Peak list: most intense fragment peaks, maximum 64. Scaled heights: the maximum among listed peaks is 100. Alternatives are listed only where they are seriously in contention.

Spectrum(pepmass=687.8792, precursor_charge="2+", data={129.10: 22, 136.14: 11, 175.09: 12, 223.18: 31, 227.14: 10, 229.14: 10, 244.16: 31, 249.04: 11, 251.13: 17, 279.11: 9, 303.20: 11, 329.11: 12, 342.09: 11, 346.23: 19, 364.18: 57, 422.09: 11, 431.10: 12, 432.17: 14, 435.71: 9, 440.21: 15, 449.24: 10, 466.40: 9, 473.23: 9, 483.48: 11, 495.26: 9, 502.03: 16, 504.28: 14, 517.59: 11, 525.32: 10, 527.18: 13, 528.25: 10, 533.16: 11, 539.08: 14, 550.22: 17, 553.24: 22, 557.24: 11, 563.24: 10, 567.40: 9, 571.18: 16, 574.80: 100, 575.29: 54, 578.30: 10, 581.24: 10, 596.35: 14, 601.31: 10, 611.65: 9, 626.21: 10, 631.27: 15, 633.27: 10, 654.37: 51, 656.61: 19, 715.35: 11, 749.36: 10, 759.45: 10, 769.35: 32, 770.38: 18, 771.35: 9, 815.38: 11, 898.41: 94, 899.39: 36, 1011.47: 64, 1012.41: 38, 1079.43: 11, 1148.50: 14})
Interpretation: LLHIEDTLHQR
Certainty: firm
Modified residues: none; Formula: C60H99N19O18; Share of listed intensity explained: 52%; Bonds covered: 10 of 10; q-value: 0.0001; Precursor neutral mass: 1373.744 Da; Order taken from the database: none
Matched peaks:
- y9++, 574.80
- y7, 898.41
- y8, 1011.47
- b3, 364.18
- y5, 654.37
- y8 isotope, 1012.41
- y7 isotope, 899.39
- y6, 769.35
- y4, 553.24
- b3-H2O, 346.23
- y6 isotope, 770.38
- y3, 440.21
- y10++, 631.27
- y9, 1148.50
- y1, 175.09
- y2, 303.20
- y3-H2O, 422.09
- b2, 227.14
- a5, 578.30
- a4, 449.24

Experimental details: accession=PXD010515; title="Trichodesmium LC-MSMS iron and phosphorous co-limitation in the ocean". The sample under study is from Trichodesmium erythraeum IMS101. Recorded for this sample: strain: IMS101. Cleavage enzyme: trypsin. The measurements were made on Orbitrap Fusion. Fragment tolerance: 0.5 m/z.